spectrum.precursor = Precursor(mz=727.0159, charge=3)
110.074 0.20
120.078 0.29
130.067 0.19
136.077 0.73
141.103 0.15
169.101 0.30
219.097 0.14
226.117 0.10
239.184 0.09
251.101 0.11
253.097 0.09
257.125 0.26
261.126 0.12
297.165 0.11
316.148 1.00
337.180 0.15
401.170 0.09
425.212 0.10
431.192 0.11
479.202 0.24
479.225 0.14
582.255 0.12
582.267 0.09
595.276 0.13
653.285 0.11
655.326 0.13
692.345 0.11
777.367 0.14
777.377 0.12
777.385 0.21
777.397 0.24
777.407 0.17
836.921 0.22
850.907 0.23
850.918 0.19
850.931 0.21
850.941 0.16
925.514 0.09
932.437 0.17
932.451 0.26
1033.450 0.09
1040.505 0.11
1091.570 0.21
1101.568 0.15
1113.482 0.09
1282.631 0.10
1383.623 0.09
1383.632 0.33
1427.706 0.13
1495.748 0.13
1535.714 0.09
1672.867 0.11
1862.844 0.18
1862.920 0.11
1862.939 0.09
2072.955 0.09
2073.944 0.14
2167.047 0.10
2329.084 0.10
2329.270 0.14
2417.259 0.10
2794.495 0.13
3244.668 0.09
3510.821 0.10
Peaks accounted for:
- 219.097: y2 +AE
- 479.225: y4 +YP
- 1033.450: y18(2+)
- 316.148: b3 +ISD
- 582.255: b5 +HE
- 653.285: b6 +A
- 1383.632: b12
- 692.345: b12(2+)
- 777.377: b14(2+) +LG
- 850.918: b15(2+) +F
- 932.451: b16(2+) +Y
- 425.212: b8-H2O(2+)
- 1535.714: b14-H2O
- 110.074: H immonium
- 120.078: F immonium
- 136.077: Y immonium
Assignment: ISDHEATLRCWALGFYPAE
Posterior probability: 50%
Not ruled out: LSDHEATLRCWALGFYPAE [50%]

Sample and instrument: The biological source of the sample is Homo sapiens. Sample details: run type: fraction series; strain: IHW09004; material: HLA-homozygous B lymphoblastoid cells; medium: RPMI with 15% fetal bovine serum and sodium pyruvate; extract: HLA-DQ-bound peptides (SPVL3 antibody affinity eluate); fraction: RP-HPLC fraction 25. Digestion protocol: none (no protease). Instrument of acquisition: TripleTOF 5600.